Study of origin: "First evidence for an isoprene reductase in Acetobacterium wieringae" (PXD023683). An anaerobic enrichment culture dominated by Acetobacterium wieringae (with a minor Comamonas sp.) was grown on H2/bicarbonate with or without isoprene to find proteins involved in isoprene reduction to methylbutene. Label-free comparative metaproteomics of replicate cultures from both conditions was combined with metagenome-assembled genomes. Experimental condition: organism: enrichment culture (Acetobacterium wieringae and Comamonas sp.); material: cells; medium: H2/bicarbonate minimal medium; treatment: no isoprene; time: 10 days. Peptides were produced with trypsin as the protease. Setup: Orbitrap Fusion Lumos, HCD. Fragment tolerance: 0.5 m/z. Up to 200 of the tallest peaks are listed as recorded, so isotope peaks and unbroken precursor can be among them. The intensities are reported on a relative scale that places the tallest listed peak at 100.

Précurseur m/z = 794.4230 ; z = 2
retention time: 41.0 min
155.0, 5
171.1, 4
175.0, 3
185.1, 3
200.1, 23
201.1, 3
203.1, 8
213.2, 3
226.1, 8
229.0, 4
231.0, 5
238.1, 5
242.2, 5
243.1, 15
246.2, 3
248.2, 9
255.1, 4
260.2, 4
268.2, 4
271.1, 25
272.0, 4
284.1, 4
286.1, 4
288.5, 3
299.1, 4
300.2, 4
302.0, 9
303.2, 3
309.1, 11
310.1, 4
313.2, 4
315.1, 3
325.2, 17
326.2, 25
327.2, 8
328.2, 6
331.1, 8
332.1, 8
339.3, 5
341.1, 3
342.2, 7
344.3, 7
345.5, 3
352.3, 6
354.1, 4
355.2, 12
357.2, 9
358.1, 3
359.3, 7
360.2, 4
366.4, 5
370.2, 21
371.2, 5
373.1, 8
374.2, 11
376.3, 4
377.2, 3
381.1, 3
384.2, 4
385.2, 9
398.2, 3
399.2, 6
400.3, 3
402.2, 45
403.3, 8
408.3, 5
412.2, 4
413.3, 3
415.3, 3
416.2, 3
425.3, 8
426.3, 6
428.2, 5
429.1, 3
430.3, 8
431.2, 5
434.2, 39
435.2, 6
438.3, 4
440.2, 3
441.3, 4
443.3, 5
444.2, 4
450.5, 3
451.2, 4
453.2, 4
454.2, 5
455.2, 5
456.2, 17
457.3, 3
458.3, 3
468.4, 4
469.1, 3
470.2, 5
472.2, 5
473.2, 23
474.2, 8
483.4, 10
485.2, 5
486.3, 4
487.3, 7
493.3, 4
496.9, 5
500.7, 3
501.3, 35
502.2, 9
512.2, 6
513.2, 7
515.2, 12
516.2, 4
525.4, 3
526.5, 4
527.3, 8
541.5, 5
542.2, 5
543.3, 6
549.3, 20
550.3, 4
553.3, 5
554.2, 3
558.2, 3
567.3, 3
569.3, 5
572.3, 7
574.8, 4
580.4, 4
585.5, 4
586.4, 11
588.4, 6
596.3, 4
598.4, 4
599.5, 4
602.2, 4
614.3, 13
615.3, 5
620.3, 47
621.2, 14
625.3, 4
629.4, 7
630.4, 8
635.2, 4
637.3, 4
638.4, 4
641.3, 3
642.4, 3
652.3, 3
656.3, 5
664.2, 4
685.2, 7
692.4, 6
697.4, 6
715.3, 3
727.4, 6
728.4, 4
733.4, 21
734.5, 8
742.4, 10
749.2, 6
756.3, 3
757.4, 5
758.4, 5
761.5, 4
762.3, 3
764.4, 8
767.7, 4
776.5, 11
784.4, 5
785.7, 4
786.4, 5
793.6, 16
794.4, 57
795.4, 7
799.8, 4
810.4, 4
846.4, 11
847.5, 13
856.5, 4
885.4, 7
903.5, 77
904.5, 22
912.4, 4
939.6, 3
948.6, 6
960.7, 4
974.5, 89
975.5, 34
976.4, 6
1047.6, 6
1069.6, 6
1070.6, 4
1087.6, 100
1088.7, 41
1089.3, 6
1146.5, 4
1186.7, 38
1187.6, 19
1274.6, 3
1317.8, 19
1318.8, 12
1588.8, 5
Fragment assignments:
ion	m/z
b3	200.1
a4	243.1
y2	248.2
b4	271.1
a5	374.2
b5-H2O	384.2
b5-NH3	385.2
b5	402.2
b5 isotope	403.3
y4	434.2
y4 isotope	435.2
a6	473.2
b6-H2O	483.4
b6	501.3
b6 isotope	502.2
y5	549.3
y5 isotope	550.3
a7	586.4
b7-H2O	596.3
b7	614.3
b7 isotope	615.3
y6	620.3
y6 isotope	621.2
y7-H2O	715.3
y7	733.4
y7 isotope	734.5
b9	742.4
y8	846.4
y9-H2O	885.4
y9	903.5
y9 isotope	904.5
y10	974.5
y10 isotope	975.5
y11-H2O	1069.6
y11	1087.6
y11 isotope	1088.7
y12	1186.7
y12 isotope	1187.6
y13	1317.8
y13 isotope	1318.8
Sequences that fit:
1. AGAAMVIAGLIADGETK	firm, 99%
Chemical formula: C68H118N18O23S
Intensity explained: 50%
Bond coverage: 12 of 16
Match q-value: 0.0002
Measured neutral mass: 1586.831 Da
Order not shown by the fragments: A1-A3, G14-E15, T16-K17